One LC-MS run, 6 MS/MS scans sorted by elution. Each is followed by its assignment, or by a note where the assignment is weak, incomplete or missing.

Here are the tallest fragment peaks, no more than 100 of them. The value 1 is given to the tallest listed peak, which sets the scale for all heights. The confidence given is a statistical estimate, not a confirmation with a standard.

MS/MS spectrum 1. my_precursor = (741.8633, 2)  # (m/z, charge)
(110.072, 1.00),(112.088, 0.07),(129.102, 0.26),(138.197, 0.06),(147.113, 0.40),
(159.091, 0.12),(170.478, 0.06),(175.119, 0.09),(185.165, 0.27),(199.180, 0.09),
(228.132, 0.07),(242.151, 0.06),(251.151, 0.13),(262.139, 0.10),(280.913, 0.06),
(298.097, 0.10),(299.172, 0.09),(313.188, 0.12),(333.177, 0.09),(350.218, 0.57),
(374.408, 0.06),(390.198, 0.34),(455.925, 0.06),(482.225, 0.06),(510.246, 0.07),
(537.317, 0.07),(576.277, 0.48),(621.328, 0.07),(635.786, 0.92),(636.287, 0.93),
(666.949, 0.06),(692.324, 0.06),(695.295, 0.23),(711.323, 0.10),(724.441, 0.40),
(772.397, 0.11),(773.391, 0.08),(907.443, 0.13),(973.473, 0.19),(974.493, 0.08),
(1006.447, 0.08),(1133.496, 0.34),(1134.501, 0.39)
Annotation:
147.113: y1
262.139: y2
333.177: y3
390.198: y4
576.277: y5
772.397: y7
973.473: y9
1133.496: y10
635.786: y11^2
692.324: y12^2
350.218: b3
510.246: b4
711.323: b6
907.443: b8
129.102: y1-H2O
185.165: a2
251.151: int IH
298.097: int HC[+57.0215]
110.072: immonium H
159.091: immonium W
636.287: y11^2+i
1134.501: y10+i
Suggested sequence: VIHC[+57.0215]NSPVWGADK
How sure: confident, 99%
Calculated mass: 1481.7085 Da
Bond coverage: 10 of 12

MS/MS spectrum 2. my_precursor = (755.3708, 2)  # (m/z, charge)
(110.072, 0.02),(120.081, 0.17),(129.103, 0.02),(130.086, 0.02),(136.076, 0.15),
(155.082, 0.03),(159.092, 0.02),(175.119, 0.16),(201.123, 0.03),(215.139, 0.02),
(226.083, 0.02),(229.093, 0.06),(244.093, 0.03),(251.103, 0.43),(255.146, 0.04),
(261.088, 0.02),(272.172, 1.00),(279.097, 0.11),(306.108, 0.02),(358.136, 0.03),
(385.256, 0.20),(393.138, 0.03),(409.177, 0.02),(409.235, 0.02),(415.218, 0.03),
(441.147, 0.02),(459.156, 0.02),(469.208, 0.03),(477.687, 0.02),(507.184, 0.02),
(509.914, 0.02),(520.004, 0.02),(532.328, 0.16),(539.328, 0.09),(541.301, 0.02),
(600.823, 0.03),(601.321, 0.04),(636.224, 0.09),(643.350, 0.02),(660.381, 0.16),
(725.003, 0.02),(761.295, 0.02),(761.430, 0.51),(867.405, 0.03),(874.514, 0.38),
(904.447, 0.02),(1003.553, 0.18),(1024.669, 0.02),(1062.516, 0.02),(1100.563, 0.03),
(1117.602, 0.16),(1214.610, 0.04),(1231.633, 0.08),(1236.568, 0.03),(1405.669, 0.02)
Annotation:
175.119: y1
272.172: y2
385.256: y3
532.328: y4
660.381: y5
761.430: y6
874.514: y7
1003.553: y8
1117.602: y9
1231.633: y10
279.097: b2
393.138: b3
507.184: b4
636.224: b5
255.146: y2-NH3
643.350: y5-NH3
1100.563: y9-NH3
1214.610: y10-NH3
261.088: b2-H2O
251.103: a2
215.139: int LT
226.083: int NE-H2O
229.093: int NN
244.093: int NE
358.136: int NNE
120.081: immonium F
136.076: immonium Y
Suggested sequence: DYNNELTQFLPR
How sure: confident, 99%
Calculated mass: 1508.7260 Da
Bond coverage: 10 of 11

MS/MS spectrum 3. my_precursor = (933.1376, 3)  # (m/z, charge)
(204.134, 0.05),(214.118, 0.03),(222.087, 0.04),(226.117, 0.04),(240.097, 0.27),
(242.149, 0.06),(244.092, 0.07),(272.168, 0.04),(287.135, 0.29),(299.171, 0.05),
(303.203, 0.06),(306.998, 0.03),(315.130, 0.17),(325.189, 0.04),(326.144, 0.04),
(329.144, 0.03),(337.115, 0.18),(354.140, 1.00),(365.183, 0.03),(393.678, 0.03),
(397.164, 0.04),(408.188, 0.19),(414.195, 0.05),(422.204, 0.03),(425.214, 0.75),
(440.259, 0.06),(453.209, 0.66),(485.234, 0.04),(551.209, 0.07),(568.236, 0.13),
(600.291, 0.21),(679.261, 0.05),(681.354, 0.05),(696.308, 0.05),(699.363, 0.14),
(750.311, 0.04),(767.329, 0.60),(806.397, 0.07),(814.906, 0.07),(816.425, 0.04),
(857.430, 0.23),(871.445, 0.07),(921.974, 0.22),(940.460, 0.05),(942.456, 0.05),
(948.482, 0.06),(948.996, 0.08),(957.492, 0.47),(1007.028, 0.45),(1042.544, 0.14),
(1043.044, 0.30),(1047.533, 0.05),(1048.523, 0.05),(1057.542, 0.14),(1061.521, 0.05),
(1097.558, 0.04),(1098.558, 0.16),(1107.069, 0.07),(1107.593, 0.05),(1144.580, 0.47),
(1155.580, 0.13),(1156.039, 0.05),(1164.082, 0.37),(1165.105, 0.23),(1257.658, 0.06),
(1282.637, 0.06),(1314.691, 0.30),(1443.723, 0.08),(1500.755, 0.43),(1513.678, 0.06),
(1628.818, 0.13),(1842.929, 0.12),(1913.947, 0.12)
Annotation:
204.134: y2
303.203: y3
440.259: y4
600.291: y5
699.363: y6
857.430: y8
1057.542: y10
1144.580: y11
1257.658: y12
1314.691: y13
1443.723: y14
1500.755: y15
1628.818: y16
814.906: y16^2
871.445: y17^2
1842.929: y18
921.974: y18^2
1913.947: y19
957.492: y19^2
1007.028: y20^2
1042.544: y21^2
1164.082: y23^2
940.460: y9-H2O
806.397: y16-NH3^2
948.482: y19-H2O^2
948.996: y19-NH3^2
1097.558: y22-H2O^2
1155.580: y23-NH3^2
240.097: b2-NH3
354.140: b3-NH3
453.209: b4-NH3
568.236: b5-NH3
696.308: b6-NH3
767.329: b7-NH3
214.118: int NV
242.149: int LQ
244.092: int DQ
299.171: int QAV
315.130: int DQA
329.144: int NVD
397.164: int VC[+57.0215]H
1043.044: y21^2+i
Suggested sequence: QQNVDQAVATLQGEGLSVTGTVC[+57.0215]HVGK at M+1
How sure: leaning, 80%
Alternatives: Q[+0.9840]QNVDQAVATLQGEGLSVTGTVC[+57.0215]HVGK, doubtful, 5%
The 1 Da shift has two readings: isotope or deamidation.

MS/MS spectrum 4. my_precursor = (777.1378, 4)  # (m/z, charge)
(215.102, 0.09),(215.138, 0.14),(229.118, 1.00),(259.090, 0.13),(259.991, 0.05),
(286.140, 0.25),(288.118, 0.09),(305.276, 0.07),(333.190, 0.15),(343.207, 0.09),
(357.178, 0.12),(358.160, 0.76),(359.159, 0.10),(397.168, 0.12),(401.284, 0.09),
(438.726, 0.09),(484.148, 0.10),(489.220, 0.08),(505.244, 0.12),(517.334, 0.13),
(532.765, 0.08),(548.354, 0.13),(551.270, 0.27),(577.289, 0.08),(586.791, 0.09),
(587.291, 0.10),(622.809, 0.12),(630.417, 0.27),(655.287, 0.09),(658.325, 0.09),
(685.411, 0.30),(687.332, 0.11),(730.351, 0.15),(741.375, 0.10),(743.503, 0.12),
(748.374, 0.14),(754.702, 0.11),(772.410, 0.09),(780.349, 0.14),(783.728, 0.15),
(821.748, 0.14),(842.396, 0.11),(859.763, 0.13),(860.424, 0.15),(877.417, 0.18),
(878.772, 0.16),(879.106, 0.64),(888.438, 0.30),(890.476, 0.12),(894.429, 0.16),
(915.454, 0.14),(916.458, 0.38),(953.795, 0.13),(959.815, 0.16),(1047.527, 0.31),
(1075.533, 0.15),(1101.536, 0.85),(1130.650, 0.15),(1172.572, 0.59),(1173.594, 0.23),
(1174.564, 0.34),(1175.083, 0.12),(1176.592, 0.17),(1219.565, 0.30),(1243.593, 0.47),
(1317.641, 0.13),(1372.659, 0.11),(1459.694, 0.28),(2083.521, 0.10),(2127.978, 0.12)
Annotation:
401.284: y3
548.354: y4
685.411: y5
343.207: y5^2
915.454: y7
1101.536: y9
551.270: y9^2
1172.572: y10
586.791: y10^2
1243.593: y11
1372.659: y12
1459.694: y13
730.351: y13^2
1075.533: y19^2
1175.083: y21^2
783.728: y21^3
859.763: y23^3
1317.641: y24^2
878.772: y24^3
916.458: y25^3
229.118: b2
358.160: b3
842.396: y15-NH3^2
259.090: int EE
286.140: int LGD
288.118: int SEA
357.178: int GDLA
359.159: int SEAA
587.291: y10^2+i
879.106: y24^3+i
Suggested sequence: VEELGDLAQAHIQQLSEAAGEDDHFLIR at M+1
How sure: fairly confident, 90%
Calculated mass: 3103.5211 Da
Bond coverage: 15 of 27

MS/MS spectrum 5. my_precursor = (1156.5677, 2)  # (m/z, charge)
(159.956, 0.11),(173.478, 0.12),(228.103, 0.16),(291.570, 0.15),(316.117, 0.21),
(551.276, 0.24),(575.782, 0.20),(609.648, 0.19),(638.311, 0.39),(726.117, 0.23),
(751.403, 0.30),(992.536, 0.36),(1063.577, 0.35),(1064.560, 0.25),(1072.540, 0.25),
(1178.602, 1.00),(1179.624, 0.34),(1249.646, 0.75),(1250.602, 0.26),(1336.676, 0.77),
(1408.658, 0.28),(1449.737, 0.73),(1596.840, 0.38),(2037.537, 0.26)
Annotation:
551.276: y4
638.311: y5
751.403: y6
992.536: y9
1063.577: y10
1178.602: y11
1249.646: y12
1336.676: y13
1449.737: y14
1596.840: y15
Suggested sequence: LTADDEAFLSAN[+0.9840]AGAILSQFEK
How sure: fairly confident, 90%
Calculated mass: 2311.1220 Da
Bond coverage: 10 of 21

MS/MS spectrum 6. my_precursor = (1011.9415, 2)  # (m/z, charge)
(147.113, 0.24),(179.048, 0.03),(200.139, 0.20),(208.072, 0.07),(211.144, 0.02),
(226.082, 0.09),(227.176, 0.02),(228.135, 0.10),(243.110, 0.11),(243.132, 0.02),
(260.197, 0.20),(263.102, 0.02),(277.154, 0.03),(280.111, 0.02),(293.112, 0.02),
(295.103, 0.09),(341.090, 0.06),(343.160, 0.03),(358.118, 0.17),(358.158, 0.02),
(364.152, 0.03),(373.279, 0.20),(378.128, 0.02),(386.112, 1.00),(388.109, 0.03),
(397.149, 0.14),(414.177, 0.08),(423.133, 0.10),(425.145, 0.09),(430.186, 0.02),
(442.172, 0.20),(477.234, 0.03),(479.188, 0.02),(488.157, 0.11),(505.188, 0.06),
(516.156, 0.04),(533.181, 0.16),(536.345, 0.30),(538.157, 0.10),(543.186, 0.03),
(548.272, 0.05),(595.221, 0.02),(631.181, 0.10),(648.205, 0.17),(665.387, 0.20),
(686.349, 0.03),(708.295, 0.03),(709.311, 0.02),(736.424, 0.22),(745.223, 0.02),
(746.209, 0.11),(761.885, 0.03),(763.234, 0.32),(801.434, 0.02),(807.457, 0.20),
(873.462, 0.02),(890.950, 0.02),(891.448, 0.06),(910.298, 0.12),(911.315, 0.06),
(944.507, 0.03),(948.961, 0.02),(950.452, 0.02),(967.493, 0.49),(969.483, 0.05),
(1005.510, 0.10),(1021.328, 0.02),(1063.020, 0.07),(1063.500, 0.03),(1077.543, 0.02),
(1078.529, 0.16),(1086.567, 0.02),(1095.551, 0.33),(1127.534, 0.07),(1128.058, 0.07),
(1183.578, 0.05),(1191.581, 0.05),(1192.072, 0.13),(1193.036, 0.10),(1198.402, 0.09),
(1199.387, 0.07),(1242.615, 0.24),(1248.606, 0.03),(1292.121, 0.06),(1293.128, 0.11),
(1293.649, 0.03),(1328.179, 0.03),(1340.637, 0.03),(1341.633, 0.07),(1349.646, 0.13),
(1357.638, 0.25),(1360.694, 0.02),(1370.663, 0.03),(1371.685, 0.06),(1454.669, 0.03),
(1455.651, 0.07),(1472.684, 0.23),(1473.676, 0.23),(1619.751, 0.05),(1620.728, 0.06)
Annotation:
147.113: y1
260.197: y2
373.279: y3
536.345: y4
665.387: y5
736.424: y6
807.457: y7
967.493: y8
1095.551: y9
548.272: y9^2
1242.615: y10
1357.638: y11
1472.684: y12
1619.751: y13
243.110: b2
950.452: y8-NH3
1077.543: y9-H2O
1078.529: y9-NH3
1340.637: y11-NH3
1454.669: y12-H2O
1455.651: y12-NH3
226.082: b2-NH3
386.112: b3-NH3
533.181: b4-NH3
648.205: b5-NH3
763.234: b6-NH3
910.298: b7-NH3
1198.402: b9-NH3
227.176: int LI
263.102: int FD
277.154: int YL
293.112: int EY
364.152: int AEY
378.128: int FDD
423.133: int C[+57.0215]FD
477.234: int AEYL
538.157: int C[+57.0215]FDD
1341.633: y11-NH3+i
1473.676: y12+i
Suggested sequence: QNC[+57.0215]FDDFQC[+57.0215]AAEYLIK at M+1
How sure: fairly confident, 90%
Calculated mass: 2020.8659 Da
Bond coverage: 14 of 15

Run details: Taxon: Homo sapiens. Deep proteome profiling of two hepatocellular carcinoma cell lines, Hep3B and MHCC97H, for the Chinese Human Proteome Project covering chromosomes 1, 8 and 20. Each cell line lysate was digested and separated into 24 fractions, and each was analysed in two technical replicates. Dissociation method: HCD.